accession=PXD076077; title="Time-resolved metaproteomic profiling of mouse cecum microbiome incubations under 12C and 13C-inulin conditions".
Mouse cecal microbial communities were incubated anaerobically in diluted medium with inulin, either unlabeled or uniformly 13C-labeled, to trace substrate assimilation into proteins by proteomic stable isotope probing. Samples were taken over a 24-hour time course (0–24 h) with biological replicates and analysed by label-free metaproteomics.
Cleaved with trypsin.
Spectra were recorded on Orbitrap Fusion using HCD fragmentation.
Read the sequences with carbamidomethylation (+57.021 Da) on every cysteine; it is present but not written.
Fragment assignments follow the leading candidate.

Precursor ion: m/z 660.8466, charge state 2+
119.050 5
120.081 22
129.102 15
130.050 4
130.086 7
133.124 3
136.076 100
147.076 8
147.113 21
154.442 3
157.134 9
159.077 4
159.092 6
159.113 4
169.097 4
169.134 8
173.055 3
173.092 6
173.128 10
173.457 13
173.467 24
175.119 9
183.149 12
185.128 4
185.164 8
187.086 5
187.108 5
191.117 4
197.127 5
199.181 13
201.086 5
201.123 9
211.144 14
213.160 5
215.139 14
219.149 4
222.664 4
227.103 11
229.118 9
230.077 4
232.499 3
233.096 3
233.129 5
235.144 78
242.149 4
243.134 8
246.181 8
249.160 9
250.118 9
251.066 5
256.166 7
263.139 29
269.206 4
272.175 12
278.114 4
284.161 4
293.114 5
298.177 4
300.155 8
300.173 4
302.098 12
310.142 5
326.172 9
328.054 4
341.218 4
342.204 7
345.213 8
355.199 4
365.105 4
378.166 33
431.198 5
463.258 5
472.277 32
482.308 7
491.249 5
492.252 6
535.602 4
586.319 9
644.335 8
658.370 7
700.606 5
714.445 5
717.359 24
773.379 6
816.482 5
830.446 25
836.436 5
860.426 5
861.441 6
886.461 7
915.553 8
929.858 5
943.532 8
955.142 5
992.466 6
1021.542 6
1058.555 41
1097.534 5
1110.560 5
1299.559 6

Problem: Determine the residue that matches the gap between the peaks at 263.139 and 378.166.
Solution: It works out to 115.027, which fits aspartate (D) (residue mass 115.027).

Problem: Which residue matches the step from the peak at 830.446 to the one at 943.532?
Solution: Gap 113.086: leucine or isoleucine (L/I), residue mass 113.084.

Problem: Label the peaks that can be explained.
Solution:
129.102	y1-H2O
130.086	y1-NH3
136.076	immonium Y
147.113	y1
201.123	int. DL-CO
227.103	int. PE
229.118	int. DL
235.144	a2
246.181	y2
263.139	b2
326.172	int. PEV
342.204	int. DLI
378.166	b3
463.258	y8-H2O++
472.277	y4
491.249	b4
586.319	y5
717.359	y6
830.446	y7
943.532	y8
1058.555	y9

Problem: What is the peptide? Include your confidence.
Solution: YVDLIMNPEVK (prob. 99%)

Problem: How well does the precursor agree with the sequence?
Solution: Theory gives m/z 660.8470; the error is then -0.7 ppm.

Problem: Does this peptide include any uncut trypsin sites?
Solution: No missed cleavages.